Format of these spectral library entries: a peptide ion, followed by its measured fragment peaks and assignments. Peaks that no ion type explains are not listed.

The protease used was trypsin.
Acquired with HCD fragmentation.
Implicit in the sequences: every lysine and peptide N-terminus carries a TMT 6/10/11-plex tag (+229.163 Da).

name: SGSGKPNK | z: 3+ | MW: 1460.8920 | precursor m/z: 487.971
230.169	100 <whole tag>
317.199	5 <b1>
374.222	4 <b2>
376.274	19 <y1>
433.254	3 <a3>
438.271	11 <b5++>
461.253	4 <b3>
481.968	8 <p-H2O+++>
501.327	4 <y5++>
518.276	3 <b4>
535.302	11 <b7-NH3++>
543.816	4 <b7++>
573.356	11 <y7++>
587.369	44 <y3>
P(correct): 0.90

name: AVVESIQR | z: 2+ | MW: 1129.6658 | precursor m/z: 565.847
101.072	19 <immonium Q>
102.056	8 <immonium E>
112.088	11 <immonium R-NH3>
157.110	5 <y1-H2O>
158.094	19 <y1-NH3>
171.151	7 <internal VV-CO>
173.130	11 <internal SI-CO>
175.121	100 <y1>
199.145	9 <internal VV>
201.125	6 <internal SI>
229.121	7 <internal VE>
230.172	78 <whole tag>
242.151	8 <internal IQ>
243.148	8 <y4-H2O++>
273.214	25 <a1>
286.153	33 <y2-NH3>
298.141	7 <internal VES-H2O>
301.209	59 <b1>
303.180	13 <y2>
316.153	7 <internal VES>
328.190	4 <internal VVE>
329.184	4 <internal SIQ>
372.284	18 <a2>
399.241	4 <y3-NH3>
400.280	58 <b2>
416.269	4 <y3>
471.355	6 <a3>
499.349	41 <b3>
503.299	39 <y4>
556.842	7 <p-H2O++>
600.397	10 <a4>
628.392	68 <b4>
632.343	10 <y5>
687.429	9 <a5>
697.415	24 <b5-H2O>
715.425	69 <b5>
731.410	17 <y6>
800.517	6 <a6>
810.500	10 <b6-H2O>
828.513	14 <b6>
830.480	23 <y7>
P(correct): 0.99

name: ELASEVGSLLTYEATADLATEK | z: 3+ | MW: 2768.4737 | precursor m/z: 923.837
136.076	34 <immonium Y>
230.170	78 <whole tag>
376.275	86 <y1>
505.319	48 <y2>
606.365	100 <y3>
677.403	88 <y4>
759.408	90 <b5>
790.485	32 <y5>
858.477	57 <b6>
905.516	76 <y6>
915.497	37 <b7>
976.553	41 <y7>
984.520	69 <b8-H2O>
1002.528	79 <b8>
1077.596	47 <y8>
1097.602	38 <b9-H2O>
1115.616	61 <b9>
1148.634	24 <y9>
1228.697	67 <b10>
1311.739	26 <b11-H2O>
P(correct): 0.99

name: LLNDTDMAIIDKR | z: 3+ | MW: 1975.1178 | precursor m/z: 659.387
104.054	10 <immonium M>
175.120	20 <y1>
230.078	2 <internal ND>
230.172	45 <whole tag>
266.693	100 <y2++>
315.262	11 <a1>
343.258	23 <b1>
456.344	10 <b2>
515.356	6 <y2-NH3>
532.383	16 <y2>
538.334	36 <y7++>
570.387	6 <b3>
630.381	4 <y3-NH3>
646.372	16 <y9++>
653.713	6 <p-NH3+++>
685.415	20 <b4>
743.467	8 <y4-NH3>
760.499	3 <y4>
760.910	5 <y11++>
817.448	14 <y12++>
873.588	3 <y5>
901.493	43 <b6>
944.620	2 <y6>
1032.538	7 <b7>
1103.571	13 <b8>
1216.662	4 <b9>
1291.728	2 <y9>
1444.778	8 <b11>
P(correct): 0.99

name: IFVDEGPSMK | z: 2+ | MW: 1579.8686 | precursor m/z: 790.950
120.082	4 <immonium F>
230.172	100 <whole tag>
242.115	1 <internal GPS>
302.100	1 <internal DEG>
315.262	29 <a1>
343.257	38 <b1>
362.174	1 <internal FVD>
376.279	19 <y1>
462.333	6 <a2>
490.328	23 <b2>
507.320	7 <y2>
561.404	3 <a3>
589.397	8 <b3>
691.407	11 <y4>
704.425	24 <b4>
748.429	18 <y5>
781.944	1 <p-H2O++>
805.472	3 <a5>
833.469	8 <b5>
859.461	4 <y6-H2O>
877.474	12 <y6>
890.493	5 <b6>
992.502	8 <y7>
1074.573	3 <b8>
1091.572	4 <y8>
1205.627	1 <b9>
1238.641	8 <y9>
P(correct): 0.99